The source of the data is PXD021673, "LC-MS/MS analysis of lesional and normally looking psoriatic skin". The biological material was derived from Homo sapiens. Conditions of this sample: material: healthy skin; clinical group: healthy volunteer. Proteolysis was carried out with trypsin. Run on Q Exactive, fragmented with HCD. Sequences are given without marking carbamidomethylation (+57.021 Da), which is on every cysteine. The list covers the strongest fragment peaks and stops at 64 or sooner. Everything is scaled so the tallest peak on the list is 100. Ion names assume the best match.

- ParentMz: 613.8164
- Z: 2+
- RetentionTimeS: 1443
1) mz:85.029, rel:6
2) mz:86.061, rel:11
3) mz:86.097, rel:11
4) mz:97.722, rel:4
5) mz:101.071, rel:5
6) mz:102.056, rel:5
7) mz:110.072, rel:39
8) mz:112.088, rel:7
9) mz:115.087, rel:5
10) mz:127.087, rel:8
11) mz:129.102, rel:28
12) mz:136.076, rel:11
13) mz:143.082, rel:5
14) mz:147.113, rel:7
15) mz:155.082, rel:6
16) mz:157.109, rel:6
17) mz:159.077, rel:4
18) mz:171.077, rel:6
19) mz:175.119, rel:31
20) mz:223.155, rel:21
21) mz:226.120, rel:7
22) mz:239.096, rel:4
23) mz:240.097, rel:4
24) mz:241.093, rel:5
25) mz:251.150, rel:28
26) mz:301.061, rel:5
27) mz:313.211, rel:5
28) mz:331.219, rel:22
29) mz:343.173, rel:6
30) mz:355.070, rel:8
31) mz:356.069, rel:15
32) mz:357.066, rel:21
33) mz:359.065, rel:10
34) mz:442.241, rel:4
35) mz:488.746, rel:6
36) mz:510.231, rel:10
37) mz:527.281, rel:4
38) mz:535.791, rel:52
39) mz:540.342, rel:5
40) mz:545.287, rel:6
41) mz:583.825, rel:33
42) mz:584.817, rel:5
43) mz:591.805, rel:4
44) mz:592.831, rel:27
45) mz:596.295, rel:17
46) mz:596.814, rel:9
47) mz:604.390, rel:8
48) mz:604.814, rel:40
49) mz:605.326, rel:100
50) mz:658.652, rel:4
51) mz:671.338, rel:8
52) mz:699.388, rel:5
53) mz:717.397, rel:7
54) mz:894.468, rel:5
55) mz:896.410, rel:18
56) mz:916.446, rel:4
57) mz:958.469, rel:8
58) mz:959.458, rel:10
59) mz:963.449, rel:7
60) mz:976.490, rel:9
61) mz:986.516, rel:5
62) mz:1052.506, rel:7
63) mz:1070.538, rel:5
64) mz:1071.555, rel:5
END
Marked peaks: prec-H2O 2+ (604.814), immonium H (110.072), y(1) (175.119), b(2) (251.150), y(2) (331.219), a(2) (223.155), b(9) (896.410), immonium L/I (86.097), y(9)-NH3 (959.458), b(5) (510.231), y(9) (976.490), y(9)-H2O (958.469), immonium R-NH3 (112.088), b(10) (1052.506), y(6) (717.397), y(1)-H2O (157.109), y(9) 2+ (488.746), y(10) 2+ (545.287), y(6)-H2O (699.388), y(10)-H2O (1071.555), y(2)-H2O (313.211), LGDR internal (442.241)
Matches:
- HLGSDTLGDRR [high]
Elemental formula: C49H83N19O18 | Error: +1.5 ppm | Intensity explained: 38% | Backbone bonds with an ion: 5 of 10 | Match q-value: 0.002 | Protein match: Kallikrein-7 (KLK7, P49862) | Residues: 79-89 | Neutral mass: 1225.618 Da